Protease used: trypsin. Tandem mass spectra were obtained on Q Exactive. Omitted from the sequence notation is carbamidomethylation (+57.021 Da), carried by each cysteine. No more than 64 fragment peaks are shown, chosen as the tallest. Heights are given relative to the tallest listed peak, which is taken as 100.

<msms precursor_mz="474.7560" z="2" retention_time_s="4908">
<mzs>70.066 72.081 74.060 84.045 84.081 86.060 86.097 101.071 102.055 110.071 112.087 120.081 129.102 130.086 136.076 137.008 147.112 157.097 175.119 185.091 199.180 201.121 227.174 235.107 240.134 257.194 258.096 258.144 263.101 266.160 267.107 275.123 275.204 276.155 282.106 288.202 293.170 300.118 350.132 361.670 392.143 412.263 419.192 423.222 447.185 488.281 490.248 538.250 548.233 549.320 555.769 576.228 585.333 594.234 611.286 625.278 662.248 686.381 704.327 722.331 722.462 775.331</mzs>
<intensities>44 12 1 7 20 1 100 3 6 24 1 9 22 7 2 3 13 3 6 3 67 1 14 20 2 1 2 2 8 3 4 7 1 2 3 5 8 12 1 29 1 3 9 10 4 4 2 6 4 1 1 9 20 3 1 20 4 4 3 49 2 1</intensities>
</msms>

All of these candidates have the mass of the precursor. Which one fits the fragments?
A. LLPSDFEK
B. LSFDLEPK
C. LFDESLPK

Answer: A
Matches (b and y ions) = 8 for A, 2 for B and 1 for C.

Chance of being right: 99%
Assignments: 86.10 -> immonium L/I; 199.18 -> a2; 722.33 -> y6; 70.07 -> immonium P; 361.67 -> y6(2+); 129.10 -> y1-H2O; 235.11 -> DF-CO internal; 625.28 -> y5; 84.08 -> immonium K-NH3; 227.17 -> b2; 147.11 -> y1; 300.12 -> PSD internal; 423.22 -> y3; 576.23 -> PSDFE internal; 120.08 -> immonium F; 263.10 -> DF internal; 130.09 -> y1-NH3; 84.05 -> immonium E-H2O; 102.06 -> immonium E; 538.25 -> y4; 447.19 -> PSDF internal; 704.33 -> y6-H2O; 157.10 -> PS-CO internal; 185.09 -> PS internal; 282.11 -> PSD-H2O internal; 258.14 -> y2-H2O; 276.16 -> y2; 392.14 -> DFE internal; 350.13 -> SDF internal
Another precursor seems to contribute: HHEEEIVHHKK, charge 3, m/z 474.91; its peaks: 275.12 -> b2; 275.20 -> y2; 412.26 -> y3; 549.32 -> y4; 662.25 -> b5; 775.33 -> b6